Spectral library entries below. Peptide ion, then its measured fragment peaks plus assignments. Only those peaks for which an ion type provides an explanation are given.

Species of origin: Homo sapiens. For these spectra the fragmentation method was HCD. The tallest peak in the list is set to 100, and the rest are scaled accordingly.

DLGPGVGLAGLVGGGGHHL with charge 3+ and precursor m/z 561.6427
110.072 6 imm H
127.088 4 internal GP-CO
129.103 3 internal GV-CO
143.119 4 internal LG-CO
155.082 8 internal GP
157.098 3 internal GV
171.114 3 internal LG
201.125 100 a2
212.104 6 internal GPG
229.119 29 b2
242.152 4 internal GLA
254.151 4 internal PGV
260.636 3 y5++
269.162 15 y2
286.141 7 b3
289.147 6 y6++
299.173 3 internal GLAG
311.173 8 internal GPGV
317.658 14 y7++
367.193 9 y8++
406.222 4 y3
424.259 6 internal PGVGL
452.247 2 y10++
466.596 3 y16+++
487.764 2 y11++
495.295 4 internal PGVGLA
520.265 7 y5
539.287 3 b6
572.818 5 y13++
577.288 19 y6
634.309 98 y7
650.860 3 y15++
699.389 15 y16++
727.903 13 y17++
733.378 35 y8
819.438 7 b10-H2O
837.454 8 b10
846.462 5 y9
903.483 20 y10
932.522 5 b11-H2O
950.535 5 b11
974.519 16 y11
1087.602 3 y12
1144.627 13 y13
Certainty: high, 99%

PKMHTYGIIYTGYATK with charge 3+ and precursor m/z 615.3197
110.072 3 imm H
129.103 13 y1-H2O
130.087 3 y1-NH3
136.076 45 imm Y
147.113 5 y1
221.093 4 internal YG
226.155 5 b2
230.151 4 y2-H2O
237.124 14 internal TY-CO
239.115 3 internal HT
248.161 15 y2
249.160 12 internal IY-CO
265.119 9 internal TY
269.108 5 internal MH
277.154 5 internal IY
292.132 3 internal GYA
298.156 4 b5++
304.131 3 internal TYG-H2O
319.198 16 y3
320.670 3 y6++
322.140 10 internal TYG
334.176 3 internal YGI
370.157 2 internal MHT
370.683 5 b6-H2O++
379.687 9 b6++
393.176 7 internal TGYA
402.203 5 y7++
408.198 14 b7++
435.224 2 internal TYGI
449.740 6 y8-H2O++
455.734 17 b8-H2O++
464.740 52 b8++
482.261 7 y4
494.258 5 b4
512.280 7 b9-H2O++
521.282 24 b9++
539.284 40 y5
577.294 4 b5-H2O
593.813 3 b10-H2O++
595.303 5 b5
602.816 4 b10++
609.650 2 precursor-NH3+++
622.323 5 y6-H2O
640.332 69 y6
653.334 1 b11++
740.357 1 b6-H2O
758.366 4 b6
785.379 10 y7-H2O
797.376 5 b7-H2O
803.395 100 y7
815.390 16 b7
873.952 3 y15++
898.470 5 y8-H2O
900.475 8 a8
910.462 8 b8-H2O
916.479 40 y8
928.473 52 b8
1023.554 1 b9-H2O
1029.569 3 y9
1041.557 15 b9
1086.585 12 y10
1249.646 1 y11
Certainty: high, 99%

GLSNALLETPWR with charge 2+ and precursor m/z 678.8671
143.118 30 a2
157.133 3 internal AL-CO
158.092 4 y1-NH3
159.092 2 imm W
171.113 15 b2
175.119 20 y1
184.072 3 internal SN-H2O
185.128 3 internal AL
186.087 7 internal NA
202.082 20 internal SN
240.135 4 b3-H2O
255.109 8 internal SNA-H2O
256.144 2 internal PW-CO
273.119 23 internal SNA
284.138 9 internal PW
299.170 3 internal NAL
344.173 2 y2-NH3
354.178 4 b4-H2O
355.162 8 b4-NH3
386.201 4 internal LSNA
425.213 10 b5-H2O
426.198 23 b5-NH3
441.222 16 y3-NH3
443.225 14 b5
458.251 45 y3
493.273 5 y8++
538.295 3 b6-H2O
539.284 12 b6-NH3
541.287 3 y4-H2O
542.276 2 y4-NH3
556.310 4 b6
559.298 79 y4
670.334 15 y5-H2O
688.341 65 y5
783.413 8 y6-H2O
801.424 100 y6
896.496 3 y7-H2O
914.509 74 y7
985.549 22 y8
1099.588 9 y9
1186.620 9 y10
Certainty: high, 99%

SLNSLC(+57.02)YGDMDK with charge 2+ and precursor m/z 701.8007
129.102 26 y1-H2O
130.086 9 y1-NH3
133.043 5 imm C(cam)
136.076 9 imm Y
147.112 17 y1
173.128 100 a2
174.087 6 internal NS-CO
183.113 2 b2-H2O
184.072 4 internal NS-H2O
200.139 4 internal LN-CO
201.123 28 b2
202.082 12 internal NS
228.133 6 internal LN
244.129 4 y2-H2O
262.140 11 y2
274.120 3 internal LC(+57.02)
287.171 1 a3
296.105 5 internal C(+57.02)Y-CO
297.154 7 b3-H2O
298.137 2 b3-NH3
315.165 11 b3
324.101 3 internal C(+57.02)Y
336.119 3 internal YGD
361.153 8 internal SLC(+57.02)
375.168 9 y3-H2O
384.187 9 b4-H2O
393.178 13 y3
402.200 4 b4
419.123 1 internal GDMD
444.663 2 y7++
496.148 8 internal C(+57.02)YGD
508.207 7 y4
565.228 19 y5
728.291 20 y6
871.290 5 y7-NH3
888.320 32 y7
1001.401 13 y8
1088.431 13 y9
1184.459 1 y10-H2O
1185.452 6 y10-NH3
1202.477 11 y10
Certainty: high, 99%